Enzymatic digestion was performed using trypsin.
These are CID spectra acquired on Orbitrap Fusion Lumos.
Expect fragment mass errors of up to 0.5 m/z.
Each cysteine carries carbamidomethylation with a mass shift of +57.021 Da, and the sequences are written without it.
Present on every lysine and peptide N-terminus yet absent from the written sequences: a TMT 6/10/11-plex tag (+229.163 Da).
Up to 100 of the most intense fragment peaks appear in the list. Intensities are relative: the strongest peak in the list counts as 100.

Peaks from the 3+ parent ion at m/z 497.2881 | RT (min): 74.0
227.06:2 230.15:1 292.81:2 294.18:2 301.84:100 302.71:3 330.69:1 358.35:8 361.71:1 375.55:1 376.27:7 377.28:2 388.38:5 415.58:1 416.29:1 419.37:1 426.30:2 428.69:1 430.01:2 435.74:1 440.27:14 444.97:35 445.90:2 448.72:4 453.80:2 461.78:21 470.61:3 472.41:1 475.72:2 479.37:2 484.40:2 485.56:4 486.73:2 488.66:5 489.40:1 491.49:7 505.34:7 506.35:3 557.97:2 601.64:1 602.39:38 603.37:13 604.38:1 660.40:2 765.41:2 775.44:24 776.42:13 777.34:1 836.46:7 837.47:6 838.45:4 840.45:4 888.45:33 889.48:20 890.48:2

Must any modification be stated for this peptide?
Negative.

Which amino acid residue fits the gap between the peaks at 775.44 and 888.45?
Subtraction gives 113.01, which matches the residue mass of leucine or isoleucine (L/I) (113.08).

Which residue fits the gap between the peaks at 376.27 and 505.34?
Here the gap is 129.07, a match for glutamate (E) with its residue mass of 129.04.

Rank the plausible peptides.
TDTLDLPEK
Assignment confidence: firm

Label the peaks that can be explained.
y3^2 301.84, y3 602.39, b6^2 444.97, b6 888.45, b5 775.44, b6 M+1 889.48, y3 M+1 603.37, b5 M+1 776.42, y2 505.34, y1 376.27, b5^2 388.38, y2 M+1 506.35, b7-18^2 484.40, y1 M+1 377.28

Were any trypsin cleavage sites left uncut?
No missed sites.

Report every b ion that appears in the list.
b5 and b6.